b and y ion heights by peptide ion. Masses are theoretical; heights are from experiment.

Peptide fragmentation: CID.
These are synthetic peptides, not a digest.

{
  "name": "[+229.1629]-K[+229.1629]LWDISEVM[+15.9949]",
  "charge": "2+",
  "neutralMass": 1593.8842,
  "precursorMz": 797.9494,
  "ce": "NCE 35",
  "peaks": [[265.122, 3, "y2+"], [481.196, 2, "y4+"], [501.313, 34, "b4++"], [557.855, 10, "b5++"], [587.428, 4, "b1+"], [594.280, 2, "y5+"], [601.371, 7, "b6++"], [665.892, 84, "b7++"], [700.512, 3, "b2+"], [715.426, 100, "b8++"], [886.591, 3, "b3+"], [1001.618, 9, "b4+"], [1114.703, 6, "b5+"], [1201.734, 4, "b6+"], [1330.777, 5, "b7+"], [1429.846, 2, "b8+"]]
}

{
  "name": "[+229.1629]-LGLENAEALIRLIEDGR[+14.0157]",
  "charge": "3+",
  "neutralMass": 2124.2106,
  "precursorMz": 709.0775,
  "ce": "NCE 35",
  "peaks": [[246.156, 56, "y2+"], [343.254, 7, "b1+"], [361.183, 10, "y3+"], [400.276, 6, "b2+"], [490.226, 4, "y4+"], [493.293, 1, "y8++"], [513.360, 11, "b3+"], [585.354, 21, "y10++"], [603.310, 8, "y5+"], [642.402, 15, "b4+"], [685.394, 10, "y12++"], [705.419, 1, "b11++"], [716.394, 10, "y6+"], [742.415, 13, "y13++"], [756.445, 11, "b5+"], [761.961, 4, "b12++"], [806.936, 4, "y14++"], [818.503, 7, "b13++"], [827.482, 10, "b6+"], [863.478, 4, "y15++"], [883.025, 22, "b14++"], [891.989, 18, "y16++"], [940.538, 100, "b15++"], [956.525, 27, "b7+"], [969.049, 11, "b16++"], [985.579, 36, "y8+"], [1027.562, 13, "b8+"], [1140.646, 8, "b9+"], [1253.730, 3, "b10+"], [1725.949, 3, "y15+"]]
}

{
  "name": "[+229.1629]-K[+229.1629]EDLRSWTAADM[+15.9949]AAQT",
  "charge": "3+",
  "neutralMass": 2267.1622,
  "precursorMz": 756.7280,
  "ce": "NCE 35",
  "peaks": [[248.124, 2, "y2+"], [416.252, 24, "b3++"], [537.234, 2, "y5+"], [687.401, 4, "b7++"], [719.343, 2, "y13++"], [723.298, 4, "y7+"], [737.925, 5, "b8++"], [773.443, 7, "b9++"], [808.962, 13, "b10++"], [831.498, 7, "b3+"], [866.475, 40, "b11++"], [939.993, 16, "b12++"], [975.511, 36, "b13++"], [1011.030, 100, "b14++"], [1075.059, 9, "b15++"], [1437.679, 2, "y13+"]]
}